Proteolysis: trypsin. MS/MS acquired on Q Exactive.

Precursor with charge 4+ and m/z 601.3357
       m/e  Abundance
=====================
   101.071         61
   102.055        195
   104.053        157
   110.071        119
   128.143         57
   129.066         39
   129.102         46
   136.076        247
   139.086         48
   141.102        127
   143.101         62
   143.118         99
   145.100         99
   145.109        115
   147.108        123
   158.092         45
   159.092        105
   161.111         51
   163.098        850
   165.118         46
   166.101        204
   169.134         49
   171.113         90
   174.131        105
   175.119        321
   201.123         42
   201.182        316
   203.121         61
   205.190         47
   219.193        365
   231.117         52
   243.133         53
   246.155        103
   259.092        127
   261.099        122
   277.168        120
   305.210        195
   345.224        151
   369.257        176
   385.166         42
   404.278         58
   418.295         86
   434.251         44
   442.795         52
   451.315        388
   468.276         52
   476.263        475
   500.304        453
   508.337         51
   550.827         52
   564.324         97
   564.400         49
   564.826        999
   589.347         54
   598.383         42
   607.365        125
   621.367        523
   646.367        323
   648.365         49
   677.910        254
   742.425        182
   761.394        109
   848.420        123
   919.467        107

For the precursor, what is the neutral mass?
2401.314 Da, from (m/z − 1.00728) × 4.

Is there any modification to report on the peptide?
Yes, it carries an iTRAQ 8-plex tag on the N-terminus and an iTRAQ 8-plex tag on K1.

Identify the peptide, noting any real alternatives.
[iTRAQ8plex]-K[iTRAQ8plex]FDEILEASDGIMVAR, confident, 99%

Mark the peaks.
y1 (175.119), y2 (246.155), y3 (345.224), y4 (476.263), y5 (589.347), y6 (646.367), y7 (761.394), y8 (848.420), y9 (919.467), b1^2 (369.257), b2^2 (442.795), b3^2 (500.304), b4^2 (564.826), b5^2 (621.367), b6^2 (677.910), b7^2 (742.425), y1-17 (158.092), internal GI-28 (143.118), internal GI (171.113), internal MV-28 (203.121), internal MV (231.117), internal EI (243.133), Imm-E (102.055), Imm-M (104.053), tag ion (305.210)